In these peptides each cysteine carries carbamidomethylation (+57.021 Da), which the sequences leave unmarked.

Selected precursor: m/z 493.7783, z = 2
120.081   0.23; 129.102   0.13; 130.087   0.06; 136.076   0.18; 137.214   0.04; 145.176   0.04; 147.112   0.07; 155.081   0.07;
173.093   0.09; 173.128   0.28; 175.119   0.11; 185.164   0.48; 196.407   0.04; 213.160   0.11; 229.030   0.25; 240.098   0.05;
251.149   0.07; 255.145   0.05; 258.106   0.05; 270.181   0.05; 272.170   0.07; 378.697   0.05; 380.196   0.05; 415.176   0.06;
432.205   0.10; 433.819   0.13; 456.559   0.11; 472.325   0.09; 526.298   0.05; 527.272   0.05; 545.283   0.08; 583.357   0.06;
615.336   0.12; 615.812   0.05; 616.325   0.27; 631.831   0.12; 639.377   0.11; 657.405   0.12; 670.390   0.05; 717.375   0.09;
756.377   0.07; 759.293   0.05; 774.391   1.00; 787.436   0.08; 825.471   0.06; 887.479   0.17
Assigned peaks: 155.081 int(TA-H2O), 173.093 int(TA), 175.119 y(1), 185.164 a(2), 213.160 b(2), 255.145 y(2)-NH3, 270.181 b(3), 272.170 y(2), 378.697 y(7)-H2O^2+, 415.176 y(3)-NH3, 432.205 y(3), 527.272 y(4)-H2O, 545.283 y(4), 616.325 y(5), 717.375 y(6), 756.377 y(7)-H2O, 774.391 y(7), 887.479 y(8)
Proposed peptide: VLGTALCPR
Posterior probability: 99%
Other candidates: none close
PTMs: only the fixed ones
Molecular formula: C42H75N13O12S
Intensity explained: 52%
Taxon: Homo sapiens
Measured neutral mass: 985.542 Da
Residues whose order the peaks leave open: none

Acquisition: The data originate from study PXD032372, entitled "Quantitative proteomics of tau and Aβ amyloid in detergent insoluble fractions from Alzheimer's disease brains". The sample was obtained from Homo sapiens. Conditions of this sample: material: frontal cortex; clinical group: Alzheimer's disease. The peptides result from digestion with trypsin. Spectra were recorded on Orbitrap Eclipse using HCD fragmentation.